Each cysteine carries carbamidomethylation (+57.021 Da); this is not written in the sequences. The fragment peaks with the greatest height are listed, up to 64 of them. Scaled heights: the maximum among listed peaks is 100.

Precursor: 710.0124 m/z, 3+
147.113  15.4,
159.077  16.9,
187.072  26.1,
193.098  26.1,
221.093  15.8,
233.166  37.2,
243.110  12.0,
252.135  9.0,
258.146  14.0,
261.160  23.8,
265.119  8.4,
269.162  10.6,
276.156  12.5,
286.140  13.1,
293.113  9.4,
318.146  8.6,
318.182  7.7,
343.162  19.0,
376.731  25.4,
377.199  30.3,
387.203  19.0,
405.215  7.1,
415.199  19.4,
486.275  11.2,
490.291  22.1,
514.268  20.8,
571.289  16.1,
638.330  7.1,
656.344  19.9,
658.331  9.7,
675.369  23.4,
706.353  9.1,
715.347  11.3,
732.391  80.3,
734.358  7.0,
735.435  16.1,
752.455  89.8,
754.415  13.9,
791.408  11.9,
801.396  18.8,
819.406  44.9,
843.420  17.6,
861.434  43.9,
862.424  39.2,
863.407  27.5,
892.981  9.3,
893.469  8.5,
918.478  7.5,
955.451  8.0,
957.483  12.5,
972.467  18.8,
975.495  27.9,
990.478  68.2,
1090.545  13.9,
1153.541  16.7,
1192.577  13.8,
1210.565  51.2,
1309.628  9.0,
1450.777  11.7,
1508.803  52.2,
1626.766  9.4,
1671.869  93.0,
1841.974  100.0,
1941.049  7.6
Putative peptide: LFGSPPGYVGYEEGGQLTEK 0.99
Theoretical neutral mass: 2127.0161 Da
Precursor error: -0.3 ppm
Explained intensity: 56%
Bonds covered: 15 of 19
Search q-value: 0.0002
Peaks accounted for:
147.113  15.4 "y1",
159.077  16.9 "internal EG-CO",
187.072  26.1 "internal EG",
193.098  26.1 "internal GY-CO",
221.093  15.8 "internal GY",
233.166  37.2 "a2",
243.110  12.0 "internal GGQ",
252.135  9.0 "internal PPG",
258.146  14.0 "y2-H2O",
261.160  23.8 "b2",
265.119  8.4 "internal YE-CO",
269.162  10.6 "n/a",
276.156  12.5 "y2",
286.140  13.1 "n/a",
293.113  9.4 "internal YE",
318.146  8.6 "internal PGY",
318.182  7.7 "b3",
343.162  19.0 "n/a",
376.731  25.4 "n/a",
377.199  30.3 "n/a",
387.203  19.0 "b4-H2O",
405.215  7.1 "b4",
415.199  19.4 "internal PPGY",
486.275  11.2 "n/a",
490.291  22.1 "y4",
514.268  20.8 "internal PPGYV",
571.289  16.1 "internal PPGYVG",
638.330  7.1 "b7-H2O",
656.344  19.9 "b7",
658.331  9.7 "n/a",
675.369  23.4 "y6",
706.353  9.1 "n/a",
715.347  11.3 "n/a",
732.391  80.3 "y7",
734.358  7.0 "n/a",
735.435  16.1 "n/a",
752.455  89.8 "n/a",
754.415  13.9 "n/a",
791.408  11.9 "a8",
801.396  18.8 "b8-H2O",
819.406  44.9 "b8",
843.420  17.6 "y8-H2O",
861.434  43.9 "y8",
862.424  39.2 "n/a",
863.407  27.5 "n/a",
892.981  9.3 "n/a",
893.469  8.5 "n/a",
918.478  7.5 "b9",
955.451  8.0 "n/a",
957.483  12.5 "b10-H2O",
972.467  18.8 "y9-H2O",
975.495  27.9 "b10",
990.478  68.2 "y9",
1090.545  13.9 "n/a",
1153.541  16.7 "y10",
1192.577  13.8 "n/a",
1210.565  51.2 "y11",
1309.628  9.0 "y12",
1450.777  11.7 "n/a",
1508.803  52.2 "n/a",
1626.766  9.4 "y15",
1671.869  93.0 "n/a",
1841.974  100.0 "n/a",
1941.049  7.6 "n/a"

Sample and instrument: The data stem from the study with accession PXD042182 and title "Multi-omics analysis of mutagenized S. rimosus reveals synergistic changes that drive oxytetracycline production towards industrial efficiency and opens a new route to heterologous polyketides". Taxonomy: Streptomyces rimosus subsp. rimosus. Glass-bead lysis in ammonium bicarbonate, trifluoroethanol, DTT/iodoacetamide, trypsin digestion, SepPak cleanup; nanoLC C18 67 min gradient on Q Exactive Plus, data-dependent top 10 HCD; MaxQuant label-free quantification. Proteolysis: trypsin. The software merged each recognised isotope cluster into one peak at charge 1.